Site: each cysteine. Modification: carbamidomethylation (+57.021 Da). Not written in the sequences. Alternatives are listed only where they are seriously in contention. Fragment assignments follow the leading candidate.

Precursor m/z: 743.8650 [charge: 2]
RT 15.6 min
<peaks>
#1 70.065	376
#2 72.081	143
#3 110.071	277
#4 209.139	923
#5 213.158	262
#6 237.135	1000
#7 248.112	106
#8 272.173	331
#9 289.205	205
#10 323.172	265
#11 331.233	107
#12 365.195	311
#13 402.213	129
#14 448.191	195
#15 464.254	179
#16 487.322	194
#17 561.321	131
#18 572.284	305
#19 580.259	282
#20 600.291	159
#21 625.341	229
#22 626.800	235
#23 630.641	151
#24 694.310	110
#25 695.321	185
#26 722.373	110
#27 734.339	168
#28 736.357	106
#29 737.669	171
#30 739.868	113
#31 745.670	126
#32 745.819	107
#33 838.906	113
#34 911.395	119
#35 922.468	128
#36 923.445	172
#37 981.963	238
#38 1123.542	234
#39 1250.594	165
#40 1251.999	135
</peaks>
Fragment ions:
mz,ion
237.135,b2
209.139,a2
365.195,b3
110.071,imm(H)
464.254,b4
1250.594,y10
72.081,imm(V)
922.468,b8
694.310,y5
Peptide candidates:
* HVQVLTDEQFDR - 0.90
Mods: none
Molecular formula: C64H99N19O22
Calculated monoisotopic mass: 1485.7212 Da
Precursor mass error: -3.9 ppm
Matched intensity: 36%
Taxon: Equus caballus
Stretches of unproven order: H1-V2, L5-D7, Q9-R12

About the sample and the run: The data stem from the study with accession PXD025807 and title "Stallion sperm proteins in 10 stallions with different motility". Derived from Equus caballus. Sample details: material: spermatozoa; method: reversed-phase UHPLC, positive ESI, Q-TOF, auto MS/MS, label-free. Protein digestion was performed with trypsin. How were the ions fragmented? By CID.